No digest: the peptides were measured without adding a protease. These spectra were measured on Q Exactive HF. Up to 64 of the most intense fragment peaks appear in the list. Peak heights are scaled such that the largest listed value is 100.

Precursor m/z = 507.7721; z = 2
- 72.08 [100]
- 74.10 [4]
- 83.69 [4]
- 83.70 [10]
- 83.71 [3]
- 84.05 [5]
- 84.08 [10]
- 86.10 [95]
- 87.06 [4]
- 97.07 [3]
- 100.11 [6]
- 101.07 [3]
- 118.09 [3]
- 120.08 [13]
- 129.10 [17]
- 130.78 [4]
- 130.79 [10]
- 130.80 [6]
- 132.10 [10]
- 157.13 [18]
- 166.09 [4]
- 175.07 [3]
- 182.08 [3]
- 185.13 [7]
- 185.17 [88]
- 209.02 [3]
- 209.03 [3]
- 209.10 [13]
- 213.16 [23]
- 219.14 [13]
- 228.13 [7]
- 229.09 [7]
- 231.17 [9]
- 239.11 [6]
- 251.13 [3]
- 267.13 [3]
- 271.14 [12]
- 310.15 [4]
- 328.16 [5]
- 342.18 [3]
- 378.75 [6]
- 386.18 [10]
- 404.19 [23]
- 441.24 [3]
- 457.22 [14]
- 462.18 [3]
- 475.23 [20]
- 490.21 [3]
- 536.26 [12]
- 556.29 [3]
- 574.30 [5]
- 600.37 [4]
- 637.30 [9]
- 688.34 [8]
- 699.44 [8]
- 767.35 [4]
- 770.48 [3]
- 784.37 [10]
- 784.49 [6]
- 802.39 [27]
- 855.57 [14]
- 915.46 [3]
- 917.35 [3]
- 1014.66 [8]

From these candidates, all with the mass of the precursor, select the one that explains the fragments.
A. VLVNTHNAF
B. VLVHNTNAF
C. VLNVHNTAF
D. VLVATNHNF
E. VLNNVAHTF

Option E: VLNNVAHTF.

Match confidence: 99%
Marked peaks: 72.08: immonium V, 86.10: immonium L/I, 87.06: immonium N, 120.08: immonium F, 166.09: y1, 185.17: a2, 209.10: internal-AH, 213.16: b2, 228.13: internal-LN, 229.09: internal-NN, 239.11: internal-HT, 267.13: y2, 310.15: internal-AHT, 328.16: internal-NNV, 342.18: internal-LNN, 386.18: y3-H2O, 404.19: y3, 441.24: b4, 457.22: y4-H2O, 475.23: y4, 556.29: y5-H2O, 574.30: y5, 688.34: y6, 784.37: y7-H2O, 802.39: y7, 915.46: y8